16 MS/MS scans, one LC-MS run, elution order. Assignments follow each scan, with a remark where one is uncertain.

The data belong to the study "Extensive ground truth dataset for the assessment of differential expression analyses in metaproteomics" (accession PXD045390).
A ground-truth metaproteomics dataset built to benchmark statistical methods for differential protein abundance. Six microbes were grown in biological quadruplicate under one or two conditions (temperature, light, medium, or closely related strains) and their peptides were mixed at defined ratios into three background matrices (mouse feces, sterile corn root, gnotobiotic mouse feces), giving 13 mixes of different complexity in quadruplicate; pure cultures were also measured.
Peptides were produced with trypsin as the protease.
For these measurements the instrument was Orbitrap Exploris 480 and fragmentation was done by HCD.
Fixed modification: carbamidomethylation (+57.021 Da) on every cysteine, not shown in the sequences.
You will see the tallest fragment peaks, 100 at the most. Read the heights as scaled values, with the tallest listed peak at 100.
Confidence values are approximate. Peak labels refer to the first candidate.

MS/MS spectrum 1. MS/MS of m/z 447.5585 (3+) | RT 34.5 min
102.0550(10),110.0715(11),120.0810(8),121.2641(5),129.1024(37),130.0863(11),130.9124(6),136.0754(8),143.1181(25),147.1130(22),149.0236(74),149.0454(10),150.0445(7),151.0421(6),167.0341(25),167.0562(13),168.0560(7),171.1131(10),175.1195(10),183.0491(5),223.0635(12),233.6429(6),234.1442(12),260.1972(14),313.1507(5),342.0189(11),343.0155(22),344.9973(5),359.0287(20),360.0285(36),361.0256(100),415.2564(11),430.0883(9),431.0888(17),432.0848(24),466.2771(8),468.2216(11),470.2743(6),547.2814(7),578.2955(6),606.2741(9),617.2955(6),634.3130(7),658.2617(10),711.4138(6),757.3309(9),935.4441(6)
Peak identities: no assignments
Proposed peptide: not identified

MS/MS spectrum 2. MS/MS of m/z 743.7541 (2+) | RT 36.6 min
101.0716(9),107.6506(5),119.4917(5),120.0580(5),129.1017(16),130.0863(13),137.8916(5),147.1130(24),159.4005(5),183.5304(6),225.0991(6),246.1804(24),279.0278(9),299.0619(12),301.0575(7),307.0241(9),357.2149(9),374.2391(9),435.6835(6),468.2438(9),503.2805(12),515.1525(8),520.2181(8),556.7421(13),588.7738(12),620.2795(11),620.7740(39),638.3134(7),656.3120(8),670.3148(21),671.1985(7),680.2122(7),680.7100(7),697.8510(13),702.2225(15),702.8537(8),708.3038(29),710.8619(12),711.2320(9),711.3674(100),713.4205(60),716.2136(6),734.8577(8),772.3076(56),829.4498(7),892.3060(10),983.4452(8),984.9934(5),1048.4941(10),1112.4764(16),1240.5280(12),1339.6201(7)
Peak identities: no assignments
Proposed peptide: no confident match
Several fragments fit a peptide of similar m/z: M[Oxidation]RSEHDPIEQVK, 2+, precursor 742.86. Ions: y1 147.1130, y2 246.1804, y3 374.2391, y4 503.2805, b4 520.2181, y6 713.4205, b6 772.3076

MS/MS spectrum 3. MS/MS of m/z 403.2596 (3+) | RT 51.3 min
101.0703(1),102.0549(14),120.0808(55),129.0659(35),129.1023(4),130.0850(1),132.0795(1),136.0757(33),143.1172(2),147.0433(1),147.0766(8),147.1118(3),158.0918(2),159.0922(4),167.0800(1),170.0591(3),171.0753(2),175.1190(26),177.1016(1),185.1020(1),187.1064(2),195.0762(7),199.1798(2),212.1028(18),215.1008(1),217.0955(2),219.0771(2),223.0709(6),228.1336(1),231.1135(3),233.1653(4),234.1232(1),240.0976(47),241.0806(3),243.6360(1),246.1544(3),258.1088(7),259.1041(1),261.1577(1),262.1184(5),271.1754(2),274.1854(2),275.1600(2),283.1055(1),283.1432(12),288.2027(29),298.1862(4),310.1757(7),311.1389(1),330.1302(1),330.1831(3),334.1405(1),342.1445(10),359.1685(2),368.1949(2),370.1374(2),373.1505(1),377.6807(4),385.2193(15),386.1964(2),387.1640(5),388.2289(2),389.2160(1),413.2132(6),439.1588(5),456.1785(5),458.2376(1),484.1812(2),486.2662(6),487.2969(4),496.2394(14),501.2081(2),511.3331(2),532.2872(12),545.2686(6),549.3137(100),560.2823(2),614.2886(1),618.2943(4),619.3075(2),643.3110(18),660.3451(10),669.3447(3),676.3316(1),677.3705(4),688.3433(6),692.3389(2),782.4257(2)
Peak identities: no assignments
Proposed peptide: no reliable match

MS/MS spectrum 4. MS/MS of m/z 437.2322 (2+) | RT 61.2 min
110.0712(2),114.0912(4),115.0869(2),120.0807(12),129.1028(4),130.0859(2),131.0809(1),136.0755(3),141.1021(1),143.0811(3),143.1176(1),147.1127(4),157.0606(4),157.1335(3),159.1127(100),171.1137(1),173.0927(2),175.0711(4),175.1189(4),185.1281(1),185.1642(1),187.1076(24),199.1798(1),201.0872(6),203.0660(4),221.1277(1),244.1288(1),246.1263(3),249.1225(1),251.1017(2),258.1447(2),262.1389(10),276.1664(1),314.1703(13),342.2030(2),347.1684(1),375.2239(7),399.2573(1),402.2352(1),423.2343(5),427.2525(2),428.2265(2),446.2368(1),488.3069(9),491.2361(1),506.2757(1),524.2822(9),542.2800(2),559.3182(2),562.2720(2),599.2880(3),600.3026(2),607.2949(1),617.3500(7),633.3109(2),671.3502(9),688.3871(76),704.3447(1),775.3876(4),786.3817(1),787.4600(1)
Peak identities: no assignments
Proposed peptide: no confident match

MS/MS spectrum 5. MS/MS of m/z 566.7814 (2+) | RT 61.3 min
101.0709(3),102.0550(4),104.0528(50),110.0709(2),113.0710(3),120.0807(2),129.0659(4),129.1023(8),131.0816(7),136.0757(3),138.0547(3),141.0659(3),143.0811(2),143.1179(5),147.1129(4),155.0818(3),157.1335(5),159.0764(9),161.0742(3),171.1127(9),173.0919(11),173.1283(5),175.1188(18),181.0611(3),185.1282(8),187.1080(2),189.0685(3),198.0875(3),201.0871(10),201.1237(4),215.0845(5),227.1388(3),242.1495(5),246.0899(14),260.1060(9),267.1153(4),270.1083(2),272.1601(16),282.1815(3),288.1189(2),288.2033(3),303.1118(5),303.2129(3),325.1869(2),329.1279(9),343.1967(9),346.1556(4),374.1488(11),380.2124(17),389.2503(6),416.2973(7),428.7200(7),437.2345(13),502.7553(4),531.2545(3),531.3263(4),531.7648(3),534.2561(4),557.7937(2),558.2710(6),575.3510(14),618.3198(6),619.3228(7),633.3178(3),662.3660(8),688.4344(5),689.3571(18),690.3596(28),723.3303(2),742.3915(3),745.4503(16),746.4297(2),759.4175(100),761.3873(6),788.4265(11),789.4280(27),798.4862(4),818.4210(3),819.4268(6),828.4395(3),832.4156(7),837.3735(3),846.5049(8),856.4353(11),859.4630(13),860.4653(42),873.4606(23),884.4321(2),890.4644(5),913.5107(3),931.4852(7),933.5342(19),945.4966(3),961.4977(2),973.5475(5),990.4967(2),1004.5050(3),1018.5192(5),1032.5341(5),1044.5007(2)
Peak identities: no assignments
Proposed peptide: not identified

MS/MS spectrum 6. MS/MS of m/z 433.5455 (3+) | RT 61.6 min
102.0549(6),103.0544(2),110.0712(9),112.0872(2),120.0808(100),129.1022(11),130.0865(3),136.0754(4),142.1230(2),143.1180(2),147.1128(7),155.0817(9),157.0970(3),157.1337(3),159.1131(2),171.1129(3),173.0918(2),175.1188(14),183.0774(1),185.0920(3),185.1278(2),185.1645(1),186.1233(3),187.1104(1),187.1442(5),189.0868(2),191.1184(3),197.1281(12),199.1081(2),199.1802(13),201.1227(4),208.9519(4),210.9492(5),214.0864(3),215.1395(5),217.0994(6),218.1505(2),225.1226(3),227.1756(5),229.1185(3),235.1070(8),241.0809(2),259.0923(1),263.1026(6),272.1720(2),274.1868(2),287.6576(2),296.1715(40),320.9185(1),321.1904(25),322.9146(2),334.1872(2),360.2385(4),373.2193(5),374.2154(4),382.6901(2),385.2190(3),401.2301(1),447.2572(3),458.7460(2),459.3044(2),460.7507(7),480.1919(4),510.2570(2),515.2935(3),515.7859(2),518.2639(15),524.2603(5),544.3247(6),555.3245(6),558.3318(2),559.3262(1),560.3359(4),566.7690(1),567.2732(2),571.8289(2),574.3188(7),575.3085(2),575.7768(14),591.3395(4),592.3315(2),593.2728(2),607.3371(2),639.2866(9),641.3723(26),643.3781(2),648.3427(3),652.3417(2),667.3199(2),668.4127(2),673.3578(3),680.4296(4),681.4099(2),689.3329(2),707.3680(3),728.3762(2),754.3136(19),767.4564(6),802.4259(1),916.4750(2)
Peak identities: no assignments
Proposed peptide: no confident match

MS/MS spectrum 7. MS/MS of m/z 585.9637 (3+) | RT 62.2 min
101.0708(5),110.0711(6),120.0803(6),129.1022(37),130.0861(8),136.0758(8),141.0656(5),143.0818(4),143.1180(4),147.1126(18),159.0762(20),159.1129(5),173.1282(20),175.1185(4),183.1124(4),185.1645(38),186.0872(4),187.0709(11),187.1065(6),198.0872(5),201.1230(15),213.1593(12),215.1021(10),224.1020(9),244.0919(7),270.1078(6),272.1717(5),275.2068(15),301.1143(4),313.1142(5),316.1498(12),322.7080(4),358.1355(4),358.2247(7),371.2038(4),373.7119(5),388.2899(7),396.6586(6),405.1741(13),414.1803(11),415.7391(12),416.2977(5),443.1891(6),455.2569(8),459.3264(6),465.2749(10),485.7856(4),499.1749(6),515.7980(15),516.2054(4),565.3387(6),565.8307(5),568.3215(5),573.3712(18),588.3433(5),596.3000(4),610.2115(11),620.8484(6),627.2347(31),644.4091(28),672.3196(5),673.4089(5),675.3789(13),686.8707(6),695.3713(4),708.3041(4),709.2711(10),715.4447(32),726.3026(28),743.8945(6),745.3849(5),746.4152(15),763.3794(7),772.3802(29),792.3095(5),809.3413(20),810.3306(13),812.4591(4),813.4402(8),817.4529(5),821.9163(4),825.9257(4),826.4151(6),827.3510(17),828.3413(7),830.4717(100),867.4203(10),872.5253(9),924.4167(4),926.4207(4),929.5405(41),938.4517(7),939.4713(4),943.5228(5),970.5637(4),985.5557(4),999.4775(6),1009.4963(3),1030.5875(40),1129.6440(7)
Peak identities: no assignments
Proposed peptide: not identified

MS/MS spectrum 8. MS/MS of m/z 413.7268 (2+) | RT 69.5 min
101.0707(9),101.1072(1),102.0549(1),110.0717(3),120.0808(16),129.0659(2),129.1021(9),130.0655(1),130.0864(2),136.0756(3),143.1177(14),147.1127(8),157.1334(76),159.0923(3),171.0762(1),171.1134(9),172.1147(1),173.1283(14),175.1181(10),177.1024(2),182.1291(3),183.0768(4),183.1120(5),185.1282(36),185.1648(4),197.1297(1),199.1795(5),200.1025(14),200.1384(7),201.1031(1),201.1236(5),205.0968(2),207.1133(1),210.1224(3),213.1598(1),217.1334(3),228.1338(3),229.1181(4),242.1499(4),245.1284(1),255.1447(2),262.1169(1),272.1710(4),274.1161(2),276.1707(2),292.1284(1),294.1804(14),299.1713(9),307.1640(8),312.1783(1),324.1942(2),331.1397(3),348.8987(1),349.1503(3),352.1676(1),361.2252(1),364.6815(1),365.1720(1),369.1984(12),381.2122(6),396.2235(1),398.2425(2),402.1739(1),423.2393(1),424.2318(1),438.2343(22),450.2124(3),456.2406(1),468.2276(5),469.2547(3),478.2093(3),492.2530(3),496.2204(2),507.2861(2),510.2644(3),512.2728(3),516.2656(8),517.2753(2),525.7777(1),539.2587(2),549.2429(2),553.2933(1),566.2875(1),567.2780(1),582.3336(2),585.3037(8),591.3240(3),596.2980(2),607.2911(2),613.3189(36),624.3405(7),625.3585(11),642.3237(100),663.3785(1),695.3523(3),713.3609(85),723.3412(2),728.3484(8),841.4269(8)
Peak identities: no assignments
Proposed peptide: unknown
Several fragments fit a peptide of similar m/z: VAQVLDPFGHR, 3+, precursor 413.56. Ions: b2 171.1134, y1 175.1181, b3 299.1713, y2 312.1783, y3 369.1984, b4 398.2425, y4 516.2656, y5 613.3189, y6 728.3484, y7 841.4269

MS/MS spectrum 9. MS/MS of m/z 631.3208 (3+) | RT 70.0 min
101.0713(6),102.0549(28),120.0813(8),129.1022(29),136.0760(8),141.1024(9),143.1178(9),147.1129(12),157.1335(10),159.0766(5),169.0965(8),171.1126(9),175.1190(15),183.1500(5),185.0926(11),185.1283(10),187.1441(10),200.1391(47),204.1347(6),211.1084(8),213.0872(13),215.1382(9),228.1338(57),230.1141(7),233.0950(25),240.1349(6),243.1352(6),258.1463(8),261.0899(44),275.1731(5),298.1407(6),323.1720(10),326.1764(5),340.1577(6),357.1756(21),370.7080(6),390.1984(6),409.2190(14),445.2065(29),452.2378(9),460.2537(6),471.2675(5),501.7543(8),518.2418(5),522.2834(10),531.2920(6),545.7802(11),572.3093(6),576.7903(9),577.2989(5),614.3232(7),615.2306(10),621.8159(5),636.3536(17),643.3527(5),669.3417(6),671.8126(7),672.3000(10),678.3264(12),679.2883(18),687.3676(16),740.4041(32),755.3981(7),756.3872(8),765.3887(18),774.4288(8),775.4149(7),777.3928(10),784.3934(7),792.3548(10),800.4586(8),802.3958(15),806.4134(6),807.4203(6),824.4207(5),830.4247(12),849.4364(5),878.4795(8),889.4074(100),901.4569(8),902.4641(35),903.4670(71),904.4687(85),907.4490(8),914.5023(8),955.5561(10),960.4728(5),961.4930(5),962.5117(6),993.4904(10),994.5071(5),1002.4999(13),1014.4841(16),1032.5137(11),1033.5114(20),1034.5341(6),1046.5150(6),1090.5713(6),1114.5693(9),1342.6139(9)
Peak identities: [(175.1190, "y1 +R"), (409.2190, "y3 +YA"), (636.3536, "y5 +NL"), (765.3887, "y6 +E"), (878.4795, "y7 +I"), (993.4904, "y8 +D"), (1090.5713, "y9 +P"), (545.7802, "y9++"), (258.1463, "b5++"), (802.3958, "b8 +EGT"), (1014.4841, "b10 +PD"), (141.1024, "b3-H2O++"), (784.3934, "b8-H2O"), (102.0549, "imm(E)"), (136.0760, "imm(Y)")]
Proposed peptide: VKASEEGTPDIENLYAR, very likely
Likely also present: KATTVGEINEAVM[Oxidation]AAANGK, 3+, precursor 630.99. Ions: y1 147.1129, b2 200.1391, y2 204.1347, y5 460.2537, y6 531.2920, y7 678.3264, b7 687.3676, y8 777.3928, b8 800.4586, b9 914.5023, b11 1114.5693

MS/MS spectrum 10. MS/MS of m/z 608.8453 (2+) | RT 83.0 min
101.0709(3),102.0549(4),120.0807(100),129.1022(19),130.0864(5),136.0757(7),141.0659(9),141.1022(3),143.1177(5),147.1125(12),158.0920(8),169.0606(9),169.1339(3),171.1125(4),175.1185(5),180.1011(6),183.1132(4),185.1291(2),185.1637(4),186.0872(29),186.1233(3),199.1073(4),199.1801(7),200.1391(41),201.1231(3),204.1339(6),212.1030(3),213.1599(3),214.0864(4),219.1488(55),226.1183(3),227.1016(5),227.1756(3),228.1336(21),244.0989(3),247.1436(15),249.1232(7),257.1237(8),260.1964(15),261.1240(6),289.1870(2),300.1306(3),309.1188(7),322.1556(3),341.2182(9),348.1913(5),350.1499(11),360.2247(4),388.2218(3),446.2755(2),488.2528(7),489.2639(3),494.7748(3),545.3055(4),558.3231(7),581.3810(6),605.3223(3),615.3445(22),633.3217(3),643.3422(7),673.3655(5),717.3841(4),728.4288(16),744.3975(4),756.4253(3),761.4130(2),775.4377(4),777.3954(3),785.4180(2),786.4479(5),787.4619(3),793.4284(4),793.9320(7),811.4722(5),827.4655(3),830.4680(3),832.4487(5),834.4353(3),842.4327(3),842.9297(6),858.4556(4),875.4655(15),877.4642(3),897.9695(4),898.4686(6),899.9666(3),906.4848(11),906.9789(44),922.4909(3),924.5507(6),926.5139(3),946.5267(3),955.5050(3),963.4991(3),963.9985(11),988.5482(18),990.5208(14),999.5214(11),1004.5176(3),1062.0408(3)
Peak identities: no assignments
Proposed peptide: no confident match

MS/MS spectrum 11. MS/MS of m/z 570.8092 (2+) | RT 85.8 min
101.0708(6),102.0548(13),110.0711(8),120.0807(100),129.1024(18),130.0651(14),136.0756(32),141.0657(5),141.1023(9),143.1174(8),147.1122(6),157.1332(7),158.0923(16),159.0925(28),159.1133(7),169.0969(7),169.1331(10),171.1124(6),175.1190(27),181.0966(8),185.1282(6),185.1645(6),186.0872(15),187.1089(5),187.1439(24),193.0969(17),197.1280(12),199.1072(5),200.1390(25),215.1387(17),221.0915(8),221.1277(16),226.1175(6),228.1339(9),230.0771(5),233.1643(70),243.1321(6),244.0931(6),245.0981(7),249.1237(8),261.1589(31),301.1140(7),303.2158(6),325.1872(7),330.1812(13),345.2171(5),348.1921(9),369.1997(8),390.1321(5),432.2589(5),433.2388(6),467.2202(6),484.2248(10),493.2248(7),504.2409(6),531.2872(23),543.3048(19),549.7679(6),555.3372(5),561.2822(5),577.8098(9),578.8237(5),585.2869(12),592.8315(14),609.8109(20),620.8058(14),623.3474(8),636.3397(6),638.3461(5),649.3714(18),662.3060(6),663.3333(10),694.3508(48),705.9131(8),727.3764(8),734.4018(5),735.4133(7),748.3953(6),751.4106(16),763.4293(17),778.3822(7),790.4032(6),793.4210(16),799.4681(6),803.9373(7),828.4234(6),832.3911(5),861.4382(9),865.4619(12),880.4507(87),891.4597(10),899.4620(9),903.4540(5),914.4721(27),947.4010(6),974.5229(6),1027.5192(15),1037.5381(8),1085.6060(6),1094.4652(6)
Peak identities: [(175.1190, "y1 +R"), (531.2872, "y5"), (694.3508, "y6 +Y"), (793.4210, "y7 +V"), (880.4507, "y8 +S"), (1027.5192, "y9 +F"), (261.1589, "b2 +LF"), (348.1921, "b3 +S"), (158.0923, "y1-NH3"), (330.1812, "b3-H2O"), (778.3822, "b7-H2O"), (233.1643, "a2"), (244.0931, "internal GEG"), (102.0548, "imm(E)"), (120.0807, "imm(F)"), (136.0756, "imm(Y)")]
Proposed peptide: LFSVYGEGLR, very likely
Likely also present: FLENLGSWNPM[Oxidation]LAKDDEKR, 4+, precursor 570.53. Ions: y2 303.2158, y3 432.2589, b4 504.2409, y5 662.3060, y6 790.4032, y7 861.4382, y8 974.5229

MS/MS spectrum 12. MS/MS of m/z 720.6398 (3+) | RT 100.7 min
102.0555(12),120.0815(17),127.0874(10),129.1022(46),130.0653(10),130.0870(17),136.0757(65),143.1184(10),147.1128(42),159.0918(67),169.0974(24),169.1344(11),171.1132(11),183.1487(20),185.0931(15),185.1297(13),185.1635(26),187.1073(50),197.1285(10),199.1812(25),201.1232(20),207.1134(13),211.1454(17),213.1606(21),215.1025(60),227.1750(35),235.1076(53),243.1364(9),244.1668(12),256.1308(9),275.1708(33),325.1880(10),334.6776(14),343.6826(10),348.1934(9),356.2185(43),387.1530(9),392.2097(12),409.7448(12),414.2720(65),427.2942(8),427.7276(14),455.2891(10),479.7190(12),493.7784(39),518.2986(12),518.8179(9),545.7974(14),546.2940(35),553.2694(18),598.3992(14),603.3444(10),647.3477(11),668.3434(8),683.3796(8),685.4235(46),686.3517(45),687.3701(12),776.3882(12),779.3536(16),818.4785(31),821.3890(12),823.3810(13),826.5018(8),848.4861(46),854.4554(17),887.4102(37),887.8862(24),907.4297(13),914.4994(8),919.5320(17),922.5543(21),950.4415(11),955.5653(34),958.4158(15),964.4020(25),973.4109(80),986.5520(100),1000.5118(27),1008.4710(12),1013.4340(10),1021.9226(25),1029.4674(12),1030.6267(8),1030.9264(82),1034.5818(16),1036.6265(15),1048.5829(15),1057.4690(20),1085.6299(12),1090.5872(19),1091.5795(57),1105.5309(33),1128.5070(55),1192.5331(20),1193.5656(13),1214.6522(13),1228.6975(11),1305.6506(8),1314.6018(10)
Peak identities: no assignments
Proposed peptide: unassigned
Several fragments fit a peptide of similar m/z: VGAQHSQDYAAWYSAIPGLK, 3+, precursor 721.36. Ions: y1 147.1128, y4 414.2720, y7 685.4235, y8 848.4861, b10 1057.4690, b11 1128.5070

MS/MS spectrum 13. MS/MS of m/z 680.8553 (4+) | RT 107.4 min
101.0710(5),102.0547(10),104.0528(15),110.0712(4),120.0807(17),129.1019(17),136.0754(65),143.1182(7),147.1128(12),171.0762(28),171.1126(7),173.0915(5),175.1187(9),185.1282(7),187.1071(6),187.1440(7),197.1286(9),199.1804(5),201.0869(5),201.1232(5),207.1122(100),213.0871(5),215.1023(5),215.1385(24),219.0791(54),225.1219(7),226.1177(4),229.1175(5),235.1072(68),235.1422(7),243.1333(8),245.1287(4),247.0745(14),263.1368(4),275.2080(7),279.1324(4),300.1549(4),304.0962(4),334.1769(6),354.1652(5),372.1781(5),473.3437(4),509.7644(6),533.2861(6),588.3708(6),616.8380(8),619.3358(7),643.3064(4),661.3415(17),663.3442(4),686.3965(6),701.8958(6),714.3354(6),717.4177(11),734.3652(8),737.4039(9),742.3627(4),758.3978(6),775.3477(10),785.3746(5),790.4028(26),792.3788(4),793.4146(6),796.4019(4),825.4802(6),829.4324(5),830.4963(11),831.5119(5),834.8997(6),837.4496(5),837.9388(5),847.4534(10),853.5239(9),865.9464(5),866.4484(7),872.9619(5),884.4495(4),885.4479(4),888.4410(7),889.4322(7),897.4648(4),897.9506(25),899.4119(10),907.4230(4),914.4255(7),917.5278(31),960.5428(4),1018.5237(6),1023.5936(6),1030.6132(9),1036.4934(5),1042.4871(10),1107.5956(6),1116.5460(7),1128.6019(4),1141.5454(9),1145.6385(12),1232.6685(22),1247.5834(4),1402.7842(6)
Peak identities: [(147.1128, "y1 +K"), (275.2080, "y2 +K"), (473.3437, "y4 +VV"), (588.3708, "y5 +D"), (717.4177, "y6 +E"), (830.4963, "y7 +L"), (917.5278, "y8 +S"), (1030.6132, "y9 +L"), (1145.6385, "y10 +D"), (1232.6685, "y11 +S"), (616.8380, "y11++"), (1402.7842, "y13 +GL"), (701.8958, "y13++"), (737.4039, "y14++ +A"), (837.4496, "y16++ +AE"), (872.9619, "y17++ +A"), (235.1072, "b2 +AY"), (334.1769, "b3 +V"), (129.1019, "y1-H2O"), (1128.6019, "y10-NH3"), (793.4146, "y15-NH3++"), (207.1122, "a2"), (102.0547, "imm(E)"), (136.0754, "imm(Y)")]
Proposed peptide: AYVDNGNKLAAEAGLSDLSLEDVVKK as its M+1 isotope, very likely
Likely also present: EIELEDKFENMGAQMVR, 3+, precursor 680.32. Ions: y1 175.1187, b2 243.1333, b3 372.1781, y4 533.2861, y6 661.3415, y7 792.3788, b10 1247.5834

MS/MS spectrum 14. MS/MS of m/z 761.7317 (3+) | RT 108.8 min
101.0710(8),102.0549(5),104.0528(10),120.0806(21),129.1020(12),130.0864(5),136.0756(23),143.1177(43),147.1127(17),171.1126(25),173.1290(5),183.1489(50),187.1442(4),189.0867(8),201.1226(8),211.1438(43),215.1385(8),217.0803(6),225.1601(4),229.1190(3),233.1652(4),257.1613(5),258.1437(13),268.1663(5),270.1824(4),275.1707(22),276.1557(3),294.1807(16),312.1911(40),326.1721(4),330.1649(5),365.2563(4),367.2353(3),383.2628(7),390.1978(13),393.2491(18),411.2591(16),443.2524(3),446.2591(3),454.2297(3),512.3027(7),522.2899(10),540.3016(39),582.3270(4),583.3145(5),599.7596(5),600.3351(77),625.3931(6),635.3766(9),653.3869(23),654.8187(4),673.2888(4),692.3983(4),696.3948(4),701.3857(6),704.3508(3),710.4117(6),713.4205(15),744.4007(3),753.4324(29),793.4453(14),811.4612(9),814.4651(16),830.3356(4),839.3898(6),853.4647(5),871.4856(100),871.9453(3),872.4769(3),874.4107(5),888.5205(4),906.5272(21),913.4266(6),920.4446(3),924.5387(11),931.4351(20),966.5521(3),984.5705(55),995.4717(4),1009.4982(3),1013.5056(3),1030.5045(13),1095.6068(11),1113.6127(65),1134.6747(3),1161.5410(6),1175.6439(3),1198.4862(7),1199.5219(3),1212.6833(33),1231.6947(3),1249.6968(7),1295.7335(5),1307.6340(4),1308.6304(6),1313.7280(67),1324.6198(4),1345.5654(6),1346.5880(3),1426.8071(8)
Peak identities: no assignments
Proposed peptide: unidentified

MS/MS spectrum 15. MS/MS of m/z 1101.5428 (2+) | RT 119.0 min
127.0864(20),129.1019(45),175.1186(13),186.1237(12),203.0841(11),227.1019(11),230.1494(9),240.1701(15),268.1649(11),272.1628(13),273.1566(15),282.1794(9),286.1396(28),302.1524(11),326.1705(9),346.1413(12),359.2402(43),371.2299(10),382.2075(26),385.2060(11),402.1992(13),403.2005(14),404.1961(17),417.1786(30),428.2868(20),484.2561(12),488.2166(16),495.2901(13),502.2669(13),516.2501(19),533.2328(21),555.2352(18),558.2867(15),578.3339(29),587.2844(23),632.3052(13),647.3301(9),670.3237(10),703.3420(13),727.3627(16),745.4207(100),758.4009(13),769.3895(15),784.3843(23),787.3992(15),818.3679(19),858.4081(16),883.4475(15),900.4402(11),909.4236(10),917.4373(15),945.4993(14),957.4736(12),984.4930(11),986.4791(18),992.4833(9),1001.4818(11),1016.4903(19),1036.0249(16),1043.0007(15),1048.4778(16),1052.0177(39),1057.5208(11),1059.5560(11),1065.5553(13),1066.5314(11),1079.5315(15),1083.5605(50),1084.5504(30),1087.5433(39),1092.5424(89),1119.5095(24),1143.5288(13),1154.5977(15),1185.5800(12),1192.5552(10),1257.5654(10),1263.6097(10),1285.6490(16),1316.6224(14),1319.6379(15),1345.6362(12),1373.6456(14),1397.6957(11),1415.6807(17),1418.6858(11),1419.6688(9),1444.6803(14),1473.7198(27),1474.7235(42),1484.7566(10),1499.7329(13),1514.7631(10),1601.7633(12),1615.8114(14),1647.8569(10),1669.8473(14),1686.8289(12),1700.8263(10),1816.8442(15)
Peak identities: no assignments
Proposed peptide: unassigned

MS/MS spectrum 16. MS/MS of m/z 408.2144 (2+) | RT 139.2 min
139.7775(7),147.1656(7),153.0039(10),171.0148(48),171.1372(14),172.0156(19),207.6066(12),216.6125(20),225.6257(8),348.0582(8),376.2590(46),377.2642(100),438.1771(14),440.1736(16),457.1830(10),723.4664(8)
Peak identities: no assignments
Proposed peptide: unassigned